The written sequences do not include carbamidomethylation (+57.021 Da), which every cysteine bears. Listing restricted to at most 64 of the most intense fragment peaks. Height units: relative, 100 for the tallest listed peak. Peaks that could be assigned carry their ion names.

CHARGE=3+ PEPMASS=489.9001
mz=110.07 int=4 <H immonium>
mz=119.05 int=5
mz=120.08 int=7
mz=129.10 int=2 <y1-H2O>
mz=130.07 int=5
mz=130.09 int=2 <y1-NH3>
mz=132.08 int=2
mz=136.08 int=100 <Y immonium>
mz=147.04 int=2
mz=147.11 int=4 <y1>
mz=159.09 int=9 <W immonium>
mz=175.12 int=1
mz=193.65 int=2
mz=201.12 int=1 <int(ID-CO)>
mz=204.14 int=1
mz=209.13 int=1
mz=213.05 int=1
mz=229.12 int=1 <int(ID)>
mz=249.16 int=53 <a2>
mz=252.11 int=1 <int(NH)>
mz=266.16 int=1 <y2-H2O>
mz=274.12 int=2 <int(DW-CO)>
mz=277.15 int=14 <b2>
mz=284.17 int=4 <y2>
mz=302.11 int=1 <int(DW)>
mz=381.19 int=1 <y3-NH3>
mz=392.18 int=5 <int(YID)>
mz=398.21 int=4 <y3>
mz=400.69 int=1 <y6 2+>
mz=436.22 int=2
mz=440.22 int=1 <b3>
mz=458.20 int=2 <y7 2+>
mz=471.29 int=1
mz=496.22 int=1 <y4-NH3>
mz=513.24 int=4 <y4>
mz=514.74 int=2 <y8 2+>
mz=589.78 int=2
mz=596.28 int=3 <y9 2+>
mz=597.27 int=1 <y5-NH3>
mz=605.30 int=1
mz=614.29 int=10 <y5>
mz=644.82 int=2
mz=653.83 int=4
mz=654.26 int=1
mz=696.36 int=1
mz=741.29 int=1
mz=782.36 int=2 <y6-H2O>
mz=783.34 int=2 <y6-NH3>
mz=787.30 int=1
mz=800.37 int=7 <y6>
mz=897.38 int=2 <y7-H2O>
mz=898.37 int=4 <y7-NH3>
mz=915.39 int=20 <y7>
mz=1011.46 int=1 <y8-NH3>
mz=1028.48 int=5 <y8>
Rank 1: YLYIDWTDNHK (almost certain, 99%)
Modified residues: none
Formula: C69H94N16O20
Share of listed intensity explained: 87%
Cleavages seen: 9 of 10
Protein match: Complement C5 (C5, P01031)
Species: Homo sapiens
Order not shown by the fragments: Y1-L2

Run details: Origin (species): Homo sapiens. Sample conditions: extract: depleted plasma, basic reversed-phase peptide fraction; fraction: 4. Fragmentation technique: HCD.